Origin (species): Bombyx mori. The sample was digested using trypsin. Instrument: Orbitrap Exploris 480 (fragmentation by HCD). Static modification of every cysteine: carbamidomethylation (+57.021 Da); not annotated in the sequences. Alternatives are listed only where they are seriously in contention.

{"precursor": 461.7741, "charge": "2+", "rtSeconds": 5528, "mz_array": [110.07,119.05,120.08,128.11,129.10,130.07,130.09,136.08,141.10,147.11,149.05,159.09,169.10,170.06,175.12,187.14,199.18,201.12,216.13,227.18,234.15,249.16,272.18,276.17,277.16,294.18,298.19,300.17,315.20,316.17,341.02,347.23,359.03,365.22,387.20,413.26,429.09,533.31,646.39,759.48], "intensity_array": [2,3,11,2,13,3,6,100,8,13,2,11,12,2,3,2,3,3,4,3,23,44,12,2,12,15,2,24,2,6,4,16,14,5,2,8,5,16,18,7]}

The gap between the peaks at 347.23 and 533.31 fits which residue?
A difference of 186.08 is observed; it matches tryptophan (W), residue mass 186.08.

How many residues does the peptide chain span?
7 residues.

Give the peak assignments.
{"147.11": "y1 +K", "234.15": "y2 +S", "347.23": "y3 +I", "533.31": "y4 +W", "646.39": "y5 +I", "759.48": "y6 +L", "277.16": "b2 +YL", "129.10": "y1-H2O", "130.09": "y1-NH3", "216.13": "y2-H2O", "249.16": "a2", "199.18": "internal LI-CO", "201.12": "internal IS", "227.18": "internal LI", "272.18": "internal IW-CO", "300.17": "internal IW", "387.20": "internal WIS", "413.26": "internal LIW", "136.08": "immonium Y", "159.09": "immonium W"}

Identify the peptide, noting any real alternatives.
YLIWISK
How sure: 99%

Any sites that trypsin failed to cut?
None were missed.

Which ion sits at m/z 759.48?
m/z 759.48 is due to y6, that is, the last 6 residues (LIWISK), charge 1+.

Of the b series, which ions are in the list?
b2.